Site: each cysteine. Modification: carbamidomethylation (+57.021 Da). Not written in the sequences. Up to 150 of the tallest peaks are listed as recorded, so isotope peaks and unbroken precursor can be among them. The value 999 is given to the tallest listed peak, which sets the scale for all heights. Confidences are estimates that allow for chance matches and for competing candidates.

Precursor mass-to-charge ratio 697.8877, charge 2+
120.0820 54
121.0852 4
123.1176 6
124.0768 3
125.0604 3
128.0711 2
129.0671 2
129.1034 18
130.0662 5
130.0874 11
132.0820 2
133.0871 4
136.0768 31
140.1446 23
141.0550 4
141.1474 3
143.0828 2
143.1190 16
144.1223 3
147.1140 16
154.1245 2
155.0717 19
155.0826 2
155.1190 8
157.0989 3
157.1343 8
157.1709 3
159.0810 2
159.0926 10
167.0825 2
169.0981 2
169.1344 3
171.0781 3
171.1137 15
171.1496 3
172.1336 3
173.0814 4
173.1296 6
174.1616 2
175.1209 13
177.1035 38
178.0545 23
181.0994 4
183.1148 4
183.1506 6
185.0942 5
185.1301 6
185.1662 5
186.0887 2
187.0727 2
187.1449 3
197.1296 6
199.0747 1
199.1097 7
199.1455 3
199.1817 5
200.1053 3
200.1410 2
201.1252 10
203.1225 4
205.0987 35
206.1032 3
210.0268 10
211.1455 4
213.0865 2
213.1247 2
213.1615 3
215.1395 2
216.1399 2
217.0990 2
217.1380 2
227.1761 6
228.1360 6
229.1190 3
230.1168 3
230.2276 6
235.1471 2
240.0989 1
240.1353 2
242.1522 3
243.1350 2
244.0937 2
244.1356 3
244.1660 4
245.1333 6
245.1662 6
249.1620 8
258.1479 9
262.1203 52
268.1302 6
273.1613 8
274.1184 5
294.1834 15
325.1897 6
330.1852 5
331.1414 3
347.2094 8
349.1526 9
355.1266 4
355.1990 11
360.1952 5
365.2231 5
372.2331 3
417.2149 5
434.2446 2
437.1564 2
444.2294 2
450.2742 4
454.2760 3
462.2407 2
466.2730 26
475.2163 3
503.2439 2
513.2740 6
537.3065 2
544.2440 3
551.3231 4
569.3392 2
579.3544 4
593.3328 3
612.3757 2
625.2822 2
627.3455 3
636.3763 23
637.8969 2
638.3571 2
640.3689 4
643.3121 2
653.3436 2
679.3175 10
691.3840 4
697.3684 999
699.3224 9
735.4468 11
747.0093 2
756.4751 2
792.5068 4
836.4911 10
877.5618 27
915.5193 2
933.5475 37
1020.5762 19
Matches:
- GFGLSPTVGLTAFK, almost certain, 99%
Molecular formula: C66H103N15O18 | Calculated monoisotopic mass: 1393.7606 Da | Mass error: +0.2 ppm | Explained intensity: 21% | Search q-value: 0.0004 | From protein: Alpha-2-macroglobulin-like protein 1 (A2ML1, A8K2U0) | Organism: Homo sapiens
Fragment annotation: y1 147.1140; y2 294.1834; y3 365.2231; y4 466.2730; y5 579.3544; y6 636.3763; y7 735.4468; y8 836.4911; y9 933.5475; y10 1020.5762; b2 205.0987; b3 262.1203; b5 462.2407; y1-H2O 129.1034; y1-NH3 130.0874; y3-H2O 347.2094; b5-H2O 444.2294; a2 177.1035; a5 434.2446; int. GLS-H2O 240.1353; int. GLS 258.1479; int. GLSP 355.1990; immonium F 120.0820; immonium F+i 121.0852; b2+i 206.1032

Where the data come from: Sample source (organism): Homo sapiens. Protein digestion was performed with trypsin. The mass spectrometer used for acquisition was Q Exactive. These are deconvoluted peaks, so an ion of higher charge, the precursor included, can appear at its 1+ m/z.